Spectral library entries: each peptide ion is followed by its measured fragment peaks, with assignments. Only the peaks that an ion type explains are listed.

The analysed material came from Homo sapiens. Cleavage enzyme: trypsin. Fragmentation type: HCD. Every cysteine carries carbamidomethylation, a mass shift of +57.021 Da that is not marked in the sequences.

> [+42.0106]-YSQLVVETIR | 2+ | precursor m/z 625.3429
101.071 / 0.16 (Imm-Q)
102.055 / 0.05 (Imm-E)
136.076 / 0.36 (Imm-Y)
175.119 / 0.23 (y1)
178.086 / 0.90 (a1)
185.165 / 0.06 (internal LV-CO)
187.144 / 0.07 (internal TI-CO)
197.128 / 0.05 (internal TI-H2O)
201.123 / 0.05 (internal VE-CO)
213.159 / 0.04 (internal LV)
215.139 / 0.06 (internal TI)
216.098 / 0.13 (internal SQ)
229.118 / 0.05 (internal VE)
242.149 / 0.05 (internal QL)
265.118 / 0.22 (a2)
271.176 / 0.04 (y2-NH3)
275.102 / 0.34 (b2-H2O)
288.202 / 0.05 (y2)
293.113 / 0.11 (b2)
329.181 / 0.06 (internal SQL)
372.224 / 0.05 (y3-NH3)
389.250 / 0.19 (y3)
403.161 / 0.39 (b3-H2O)
421.171 / 0.28 (b3)
470.285 / 0.08 (y8-H2O 2+)
516.244 / 0.05 (b4-H2O)
518.293 / 0.26 (y4)
534.255 / 0.13 (b4)
617.361 / 0.85 (y5)
716.429 / 1.00 (y6)
829.513 / 0.81 (y7)
939.564 / 0.04 (y8-H2O)
940.547 / 0.15 (y8-NH3)
957.572 / 0.45 (y8)
1027.583 / 0.06 (y9-NH3)
1044.604 / 0.19 (y9)
Posterior probability: 0.99

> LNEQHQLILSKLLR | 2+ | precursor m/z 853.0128
110.073 / 0.15 (Imm-H)
175.120 / 0.41 (y1)
199.182 / 0.37 (internal LI-CO)
227.177 / 0.31 (internal LI)
228.136 / 0.34 (b2)
244.094 / 0.12 (internal NE)
266.127 / 0.16 (internal QH)
357.179 / 0.19 (b3)
401.290 / 0.20 (y3)
485.238 / 0.15 (b4)
529.389 / 0.15 (y4)
594.308 / 0.23 (a5)
610.903 / 0.42 (y10 2+)
616.419 / 0.47 (y5)
622.299 / 0.47 (b5)
665.922 / 0.20 (y11-H2O 2+)
666.420 / 0.29 (y11-NH3 2+)
674.930 / 0.25 (y11 2+)
729.504 / 0.67 (y6)
730.444 / 0.13 (y12-H2O 2+)
730.950 / 0.17 (y12-H2O 2+ isotope)
739.454 / 0.41 (y12 2+)
750.358 / 0.53 (b6)
796.472 / 0.26 (y13 2+)
842.587 / 0.65 (y7)
844.015 / 0.25 (p-H2O 2+)
844.503 / 0.76 (p-NH3 2+)
863.444 / 0.39 (b7)
955.674 / 0.98 (y8)
976.534 / 0.29 (b8)
1083.734 / 1.00 (y9)
1089.623 / 0.18 (b9)
1220.800 / 0.69 (y10)
1530.927 / 0.12 (b13)
Posterior probability: 0.99

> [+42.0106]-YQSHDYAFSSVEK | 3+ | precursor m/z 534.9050
102.055 / 0.25 (Imm-E)
110.071 / 0.34 (Imm-H)
120.080 / 1.00 (Imm-F)
129.102 / 0.47 (y1-H2O)
130.086 / 0.32 (y1-NH3)
136.076 / 0.93 (Imm-Y)
147.113 / 0.65 (y1)
178.086 / 0.92 (a1)
258.145 / 0.26 (y2-H2O)
276.154 / 0.31 (y2)
279.619 / 0.15 (b4 2+)
334.142 / 0.11 (b2)
337.132 / 0.35 (b5 2+)
340.126 / 0.13 (internal SHD)
375.225 / 0.12 (y3)
418.663 / 0.28 (b6 2+)
462.259 / 0.16 (y4)
549.286 / 0.48 (y5)
558.232 / 0.11 (b4)
591.780 / 0.12 (y10 2+)
635.301 / 0.16 (y11 2+)
673.252 / 0.34 (b5)
696.357 / 0.42 (y6)
767.404 / 0.23 (y7)
836.335 / 0.14 (b6)
907.356 / 0.26 (b7)
930.466 / 0.11 (y8)
Posterior probability: 0.99